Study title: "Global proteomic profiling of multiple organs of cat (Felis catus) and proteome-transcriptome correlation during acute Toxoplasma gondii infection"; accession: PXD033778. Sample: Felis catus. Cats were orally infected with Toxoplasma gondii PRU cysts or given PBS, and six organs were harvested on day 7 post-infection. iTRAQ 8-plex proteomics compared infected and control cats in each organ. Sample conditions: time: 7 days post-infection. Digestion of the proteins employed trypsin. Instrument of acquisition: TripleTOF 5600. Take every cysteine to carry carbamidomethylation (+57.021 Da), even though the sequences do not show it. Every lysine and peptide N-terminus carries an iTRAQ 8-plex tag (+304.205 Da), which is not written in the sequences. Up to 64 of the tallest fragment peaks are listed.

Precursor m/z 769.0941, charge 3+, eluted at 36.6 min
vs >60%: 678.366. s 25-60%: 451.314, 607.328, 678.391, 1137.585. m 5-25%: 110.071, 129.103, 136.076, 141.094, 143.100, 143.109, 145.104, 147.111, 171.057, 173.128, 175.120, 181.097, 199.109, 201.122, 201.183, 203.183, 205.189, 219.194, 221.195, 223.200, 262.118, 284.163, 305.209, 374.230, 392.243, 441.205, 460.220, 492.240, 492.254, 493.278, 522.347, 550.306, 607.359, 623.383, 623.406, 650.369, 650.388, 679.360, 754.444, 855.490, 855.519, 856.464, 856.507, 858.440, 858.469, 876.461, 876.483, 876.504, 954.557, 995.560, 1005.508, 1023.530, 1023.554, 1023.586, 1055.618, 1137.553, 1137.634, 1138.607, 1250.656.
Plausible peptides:
1. STGGAPTFNITVTMTAK, near certain, 99%
Elemental formula: C87[13C]14H169N25[15N]2O31S
Calculated mass: 2304.2609 Da
Explained intensity: 50%
Cleavages seen: 14 of 16
Protein: Profilin (PFN1, A0ABI7ZTY4)
Position in protein: 133-149
Protein's organism: Felis catus
Measured neutral mass: 2304.260 Da
Order not fixed by the main ion series: T2-G3, P6-T7
Peak annotations: internal-TV-CO 173.128 | internal-PT-H2O 181.097 | internal-PT 199.109 | internal-TV 201.122 | internal-FN 262.118 | intact tag 305.209 | b1 392.243 | y1 451.314 | internal-PTFN 460.220 | y2 522.347 | b3 550.306 | b4 607.328 | y3 623.406 | b5 678.366 | y4 754.444 | y5 855.490 | b7-H2O 858.469 | b7 876.483 | y6 954.557 | b8 1023.530 | y7 1055.618 | b9 1137.585 | b10 1250.656